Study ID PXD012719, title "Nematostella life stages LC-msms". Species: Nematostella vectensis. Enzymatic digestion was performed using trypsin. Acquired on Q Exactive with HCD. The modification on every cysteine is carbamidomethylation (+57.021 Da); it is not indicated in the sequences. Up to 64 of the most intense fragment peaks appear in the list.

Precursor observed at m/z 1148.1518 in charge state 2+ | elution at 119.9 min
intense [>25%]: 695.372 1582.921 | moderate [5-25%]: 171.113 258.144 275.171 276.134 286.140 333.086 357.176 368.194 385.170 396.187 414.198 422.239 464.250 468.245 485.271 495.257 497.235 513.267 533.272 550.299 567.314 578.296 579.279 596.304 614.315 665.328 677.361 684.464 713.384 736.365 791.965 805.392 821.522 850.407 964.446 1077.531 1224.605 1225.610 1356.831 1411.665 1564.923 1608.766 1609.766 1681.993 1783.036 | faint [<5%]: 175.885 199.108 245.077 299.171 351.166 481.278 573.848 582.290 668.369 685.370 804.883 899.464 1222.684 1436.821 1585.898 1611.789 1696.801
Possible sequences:
* GAGLDVTVPEPIPLDHPLLTLK (confidence 0.90)
Modified residues: none
Molecular formula: C106H175N25O31
Calculated mass: 2294.2886 Da
Mass error: +0.2 ppm
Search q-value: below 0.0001
Protein match: Glyoxylate reductase/hydroxypyruvate reductase (NEMVEDRAFT_v1g185114, A7S382)
Location: 260-281
Species: Nematostella vectensis
Assigned peaks:
684.464  y6
821.522  y7
1356.831  y12
1582.921  y14
791.965  y14++
1681.993  y15
1783.036  y16
299.171  b4
414.198  b5
513.267  b6
614.315  b7
713.384  b8
1564.923  y14-H2O
396.187  b5-H2O
495.257  b6-H2O
596.304  b7-H2O
695.372  b8-H2O
485.271  a6
286.140  int. GLD
357.176  int. AGLD
Likely also present: GLCGDMNGEQYDEFQSPTGEFLNNADQFQK, charge 3, m/z 1147.15; its peaks: b2 171.113, y2 275.171, y3 422.239, y4 550.299, y5 665.328, y6 736.365, y7 850.407, y8 964.446, y9 1077.531, y10 1224.605, y14 1608.766